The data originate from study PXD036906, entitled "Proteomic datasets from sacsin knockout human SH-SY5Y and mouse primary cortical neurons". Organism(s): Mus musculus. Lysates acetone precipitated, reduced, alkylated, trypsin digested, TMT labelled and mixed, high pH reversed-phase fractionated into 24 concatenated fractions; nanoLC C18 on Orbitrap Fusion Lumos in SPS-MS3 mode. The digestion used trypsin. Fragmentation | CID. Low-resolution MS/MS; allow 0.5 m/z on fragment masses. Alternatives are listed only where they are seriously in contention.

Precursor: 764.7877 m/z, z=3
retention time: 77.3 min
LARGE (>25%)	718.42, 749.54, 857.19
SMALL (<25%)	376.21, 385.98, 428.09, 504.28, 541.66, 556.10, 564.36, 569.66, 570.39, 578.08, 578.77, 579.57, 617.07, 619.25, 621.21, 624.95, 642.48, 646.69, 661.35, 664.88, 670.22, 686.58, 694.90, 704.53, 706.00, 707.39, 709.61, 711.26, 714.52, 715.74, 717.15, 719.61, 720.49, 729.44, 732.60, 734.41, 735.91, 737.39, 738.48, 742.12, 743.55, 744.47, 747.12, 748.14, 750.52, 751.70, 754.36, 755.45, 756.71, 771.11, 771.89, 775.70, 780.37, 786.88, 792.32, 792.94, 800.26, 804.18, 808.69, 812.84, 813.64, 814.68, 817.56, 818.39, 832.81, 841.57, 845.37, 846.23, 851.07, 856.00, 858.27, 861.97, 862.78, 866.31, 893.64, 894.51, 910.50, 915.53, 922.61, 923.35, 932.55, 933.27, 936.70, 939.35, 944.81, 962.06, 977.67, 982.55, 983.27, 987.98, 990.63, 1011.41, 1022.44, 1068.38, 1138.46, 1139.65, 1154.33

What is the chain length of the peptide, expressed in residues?
It has 17 residues.

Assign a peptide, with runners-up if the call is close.
[TMT6plex]-VVGAWDPTVPVAEIK[TMT6plex]PR [high]

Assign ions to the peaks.
718.42: y_11^2; 857.19: b_6; 569.66: y_8^2; 578.08: b_9^2; 858.27: b_6 M+1

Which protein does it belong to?
Glutathione peroxidase 7 (Gpx7, Q99LJ6), residues 154 to 170.

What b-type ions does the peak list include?
b6 and b9.

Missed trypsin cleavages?
Missed cleavages: none.

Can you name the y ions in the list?
y8 and y11.